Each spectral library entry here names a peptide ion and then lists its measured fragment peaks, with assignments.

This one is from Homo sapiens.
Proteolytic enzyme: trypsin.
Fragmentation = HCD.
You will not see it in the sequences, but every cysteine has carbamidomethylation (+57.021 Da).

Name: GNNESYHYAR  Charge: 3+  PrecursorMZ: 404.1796
	(84.045, 7) Imm-E-H2O
	(84.082, 11)
	(86.097, 19)
	(87.056, 2) Imm-N
	(101.072, 8)
	(102.056, 5) Imm-E
	(110.072, 6) Imm-H
	(112.088, 2) Imm-R-NH3
	(115.087, 6)
	(119.050, 3)
	(119.082, 2)
	(120.081, 3)
	(127.051, 3)
	(129.066, 2)
	(129.103, 17)
	(130.087, 8)
	(136.076, 100) Imm-Y
	(143.082, 7)
	(147.044, 10)
	(147.113, 14)
	(158.093, 2) y1-NH3
	(172.072, 2) b2
	(175.119, 21) y1
	(181.062, 2)
	(181.098, 20)
	(209.093, 2)
	(230.123, 2)
	(240.133, 3)
	(242.151, 5)
	(246.156, 2) y2
	(249.160, 4)
	(257.162, 5)
	(258.145, 8)
	(273.643, 5) y4 2+
	(275.104, 5)
	(275.172, 7)
	(292.130, 9)
	(304.161, 2)
	(313.685, 3)
	(341.219, 6)
	(352.199, 2)
	(353.182, 5)
	(355.175, 3) y5 2+
	(362.822, 2)
	(370.210, 4)
	(387.202, 4)
	(388.257, 7)
	(389.847, 2)
	(395.710, 2)
	(409.222, 5) y3
	(420.190, 4)
	(438.273, 4)
	(498.309, 7)
	(499.289, 13)
	(514.263, 5)
	(516.316, 12)
	(532.280, 5)
	(535.325, 7)
	(546.282, 6) y4
	(610.322, 2)
	(626.367, 4)
	(627.348, 22)
	(644.375, 8)
	(695.337, 5)
Probability correct: 0.99

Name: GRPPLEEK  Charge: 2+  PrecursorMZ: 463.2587
	(70.066, 10) Imm-P
	(72.082, 3)
	(74.061, 3)
	(84.045, 3) Imm-E-H2O
	(84.082, 10) Imm-K-NH3
	(86.097, 4) Imm-L/I
	(87.056, 1)
	(88.040, 2)
	(101.072, 4)
	(102.056, 5) Imm-E
	(110.072, 2)
	(112.051, 3)
	(112.088, 1) Imm-R-NH3
	(115.087, 1)
	(120.081, 2)
	(127.051, 8)
	(129.103, 13) y1-H2O
	(130.087, 8) y1-NH3
	(136.076, 100)
	(145.061, 3)
	(147.113, 11) y1
	(152.057, 2)
	(173.056, 5)
	(175.120, 3)
	(197.104, 5) b2-NH3
	(201.124, 1)
	(204.135, 2)
	(213.381, 1)
	(214.131, 4) b2
	(216.099, 1)
	(226.119, 5)
	(233.130, 1)
	(240.135, 2)
	(251.104, 2)
	(258.145, 5) y2-H2O
	(263.653, 3)
	(267.118, 2)
	(276.158, 3) y2
	(287.140, 2)
	(290.114, 3)
	(294.148, 4)
	(295.653, 16)
	(297.157, 4)
	(301.188, 3)
	(365.186, 8)
	(377.185, 3)
	(412.224, 1)
	(440.802, 1)
	(444.192, 2)
	(475.237, 2)
	(476.221, 2)
	(493.246, 4)
	(518.280, 1) y4
	(521.319, 2) b5
	(526.299, 15)
	(572.290, 1)
	(590.298, 22)
	(622.366, 2) a6
	(650.364, 6) b6
	(681.345, 1)
	(689.367, 1)
	(712.395, 2) y6
	(751.409, 2) a7
	(779.409, 2) b7
Probability correct: 0.95

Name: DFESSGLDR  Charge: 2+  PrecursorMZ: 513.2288
	(71.069, 3)
	(72.082, 22)
	(74.061, 11)
	(84.045, 14) Imm-E-H2O
	(84.082, 48)
	(86.097, 60) Imm-L/I
	(87.056, 7)
	(88.040, 7) a1
	(100.076, 3)
	(101.072, 8)
	(102.056, 17) Imm-E
	(110.072, 15)
	(112.088, 9) Imm-R-NH3
	(113.072, 3)
	(115.087, 7)
	(120.081, 33) Imm-F
	(128.072, 4)
	(129.103, 25)
	(130.066, 4)
	(130.087, 12)
	(133.044, 4)
	(136.062, 8)
	(136.076, 17)
	(141.102, 6)
	(143.119, 6) GL-CO internal
	(147.113, 18)
	(152.057, 6)
	(155.082, 5)
	(157.134, 4)
	(158.093, 3) y1-NH3
	(169.098, 3)
	(171.113, 4) GL internal
	(173.092, 3)
	(175.087, 7)
	(175.120, 29) y1
	(199.071, 3)
	(201.123, 6)
	(212.103, 4)
	(217.099, 4)
	(223.108, 22)
	(230.094, 3)
	(235.108, 100) a2
	(244.167, 5)
	(249.125, 3)
	(251.103, 6)
	(258.090, 6)
	(262.153, 6)
	(263.104, 22) b2
	(288.204, 5)
	(290.146, 4) y2
	(331.200, 4)
	(332.125, 3)
	(367.158, 6)
	(392.144, 3) b3
	(460.254, 10) y4
	(474.163, 4)
	(547.286, 11) y5
	(563.246, 3)
	(634.317, 35) y6
	(703.383, 4)
	(745.351, 8) y7-H2O
	(763.360, 24) y7
	(764.353, 6)
	(774.420, 7)
Probability correct: 0.99

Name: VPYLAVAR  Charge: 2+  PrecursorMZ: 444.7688
	(70.030, 3)
	(70.066, 100) Imm-P
	(72.082, 68) Imm-V
	(73.048, 9)
	(74.061, 6)
	(84.045, 15)
	(84.082, 21)
	(86.097, 82) Imm-L/I
	(88.040, 6)
	(91.058, 15)
	(98.061, 3)
	(101.072, 7)
	(102.056, 18)
	(104.054, 3)
	(110.072, 12)
	(112.088, 6) Imm-R-NH3
	(120.081, 24)
	(127.087, 3)
	(129.103, 18)
	(130.066, 5)
	(130.087, 10)
	(136.076, 20) Imm-Y
	(141.103, 4)
	(143.118, 5)
	(147.113, 14)
	(149.045, 6)
	(155.082, 6)
	(157.134, 3) LA-CO internal
	(158.093, 5) y1-NH3
	(167.056, 13)
	(169.098, 4)
	(169.134, 21) a2
	(173.093, 15)
	(173.129, 4)
	(175.120, 24) y1
	(183.114, 3)
	(183.150, 3)
	(185.130, 3) LA internal
	(187.109, 16)
	(187.145, 3)
	(197.129, 19) b2
	(201.087, 6)
	(201.123, 7)
	(213.193, 3)
	(215.139, 4)
	(225.043, 4)
	(233.129, 47) PY-CO internal
	(249.161, 5)
	(261.124, 33) PY internal
	(322.188, 5)
	(341.018, 7)
	(342.999, 3)
	(345.226, 8) y3
	(359.030, 72)
	(360.194, 3) b3
	(374.208, 6) PYL internal
	(395.236, 47) y7 2+
	(416.263, 36) y4
	(453.229, 3)
	(529.347, 55) y5
	(675.353, 6)
	(687.327, 6)
	(692.411, 39) y6
	(789.465, 9) y7
Probability correct: 0.99